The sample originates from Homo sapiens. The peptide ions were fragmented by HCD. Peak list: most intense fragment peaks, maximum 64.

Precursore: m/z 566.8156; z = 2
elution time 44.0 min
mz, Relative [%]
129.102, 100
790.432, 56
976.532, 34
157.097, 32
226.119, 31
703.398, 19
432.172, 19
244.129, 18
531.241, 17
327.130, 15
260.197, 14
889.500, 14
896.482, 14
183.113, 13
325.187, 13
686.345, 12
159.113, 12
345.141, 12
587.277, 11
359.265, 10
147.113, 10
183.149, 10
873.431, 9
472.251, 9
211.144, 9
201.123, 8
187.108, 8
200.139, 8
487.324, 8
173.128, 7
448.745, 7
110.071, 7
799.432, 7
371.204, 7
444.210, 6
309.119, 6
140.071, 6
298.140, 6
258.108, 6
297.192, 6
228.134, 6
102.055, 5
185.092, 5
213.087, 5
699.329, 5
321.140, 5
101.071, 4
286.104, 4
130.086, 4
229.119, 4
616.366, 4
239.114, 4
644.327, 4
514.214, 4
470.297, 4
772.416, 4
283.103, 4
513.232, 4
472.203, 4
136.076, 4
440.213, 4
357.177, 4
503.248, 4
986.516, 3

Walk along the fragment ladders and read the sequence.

The precursor sits at m/z 566.8156 with charge 2+, so the neutral mass is 1131.617 Da.

y ladder as read from the C-terminus, with water plus a proton (19.018) as the base:
y1 147.113: +128.095 = K
y2 260.197: +113.084 = L/I
y3 359.265: +99.068 = V
y4 487.324: +128.059 = Q
y5 616.366: +129.042 = E
y6 703.398: +87.032 = S
y7 790.432: +87.034 = S
y8 889.500: +99.068 = V
y9 976.532: +87.032 = S
Taking the last y ion from MH+ leaves 156.09 = tentatively R, or G + V, order unknown

b series, read from the N-terminus, starting from a proton (1.007):
b? 157.097: +156.090 = tentatively R, or G + V, order unknown
b? 244.129: +87.032 = S
b? 873.431: +629.302 = an open gap
b? 986.516: +113.085 = L/I
What remains between the final b ion and the whole peptide (MH+, less water)? 128.10 = K

So far the sequence reads (156.090 Da)SVSSEQVLK, with masses in place of the unread parts. L = Leu or Ile.

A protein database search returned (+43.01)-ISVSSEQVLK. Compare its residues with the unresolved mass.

- (+43.01)-I: calculated 156.090, observed 156.090
Total: 1131.614 Da calculated, 1131.617 Da from the precursor.

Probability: 0.99
Peak assignments: immonium Q at 101.071, immonium E at 102.055, a1 at 129.102, y1-NH3 at 130.086, y1 at 147.113, b1 at 157.097, int. SV-CO at 159.113, int. SV at 187.108, int. QV-CO at 200.139, b2-H2O at 226.119, int. QV at 228.134, b2 at 244.129, int. EQ at 258.108, y2 at 260.197, b3-H2O at 325.187, int. SEQ-H2O at 327.130, int. SEQ at 345.141, int. EQV at 357.177, y3 at 359.265, int. SSEQ at 432.172, int. SEQV at 444.210, y4-NH3 at 470.297, y4 at 487.324, y5 at 616.366, y6 at 703.398, y7-H2O at 772.416, y7 at 790.432, b8 at 873.431, y8 at 889.500, y9 at 976.532, b9 at 986.516